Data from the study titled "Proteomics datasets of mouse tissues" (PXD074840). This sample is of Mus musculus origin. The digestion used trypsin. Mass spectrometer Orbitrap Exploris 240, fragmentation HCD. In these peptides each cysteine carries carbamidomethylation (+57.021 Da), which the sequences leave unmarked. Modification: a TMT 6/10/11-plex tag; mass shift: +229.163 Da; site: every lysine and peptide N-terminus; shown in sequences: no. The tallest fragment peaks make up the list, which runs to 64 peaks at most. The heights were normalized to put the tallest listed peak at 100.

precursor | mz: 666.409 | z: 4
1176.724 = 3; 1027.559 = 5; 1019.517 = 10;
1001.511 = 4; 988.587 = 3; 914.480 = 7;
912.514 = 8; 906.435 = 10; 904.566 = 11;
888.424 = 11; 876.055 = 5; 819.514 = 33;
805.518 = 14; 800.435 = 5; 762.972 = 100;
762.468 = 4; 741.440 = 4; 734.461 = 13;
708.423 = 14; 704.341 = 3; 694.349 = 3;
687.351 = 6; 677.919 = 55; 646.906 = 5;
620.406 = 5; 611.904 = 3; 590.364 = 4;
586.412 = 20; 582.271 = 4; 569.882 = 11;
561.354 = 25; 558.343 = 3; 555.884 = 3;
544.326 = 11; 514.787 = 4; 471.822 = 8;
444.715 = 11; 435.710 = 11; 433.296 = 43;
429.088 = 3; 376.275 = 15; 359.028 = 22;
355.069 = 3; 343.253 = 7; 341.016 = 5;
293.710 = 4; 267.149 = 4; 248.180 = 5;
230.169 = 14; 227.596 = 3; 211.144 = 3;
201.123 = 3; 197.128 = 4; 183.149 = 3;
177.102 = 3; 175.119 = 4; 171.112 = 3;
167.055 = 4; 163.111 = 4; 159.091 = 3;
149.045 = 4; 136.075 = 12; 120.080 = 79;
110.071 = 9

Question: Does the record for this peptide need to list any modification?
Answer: The answer is no.

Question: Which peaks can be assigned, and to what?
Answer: 762.972 = b10^2+, 120.080 = F immonium, 677.919 = b8^2+, 433.296 = y2, 819.514 = b11^2+, 561.354 = y3, 376.275 = y1, 230.169 = cleaved tag, 708.423 = y4, 734.461 = b9^2+, 569.882 = b6^2+, 904.566 = b13^2+, 544.326 = y3-NH3, 912.514 = y6, 471.822 = b4^2+, 343.253 = b1, 620.406 = b7^2+, 876.055 = b12^2+, 197.128 = internal PV, 201.123 = internal VT, 171.112 = internal IG

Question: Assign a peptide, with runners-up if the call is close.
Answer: ILKEPVTDIGLLGFFQGK [confident, 99%]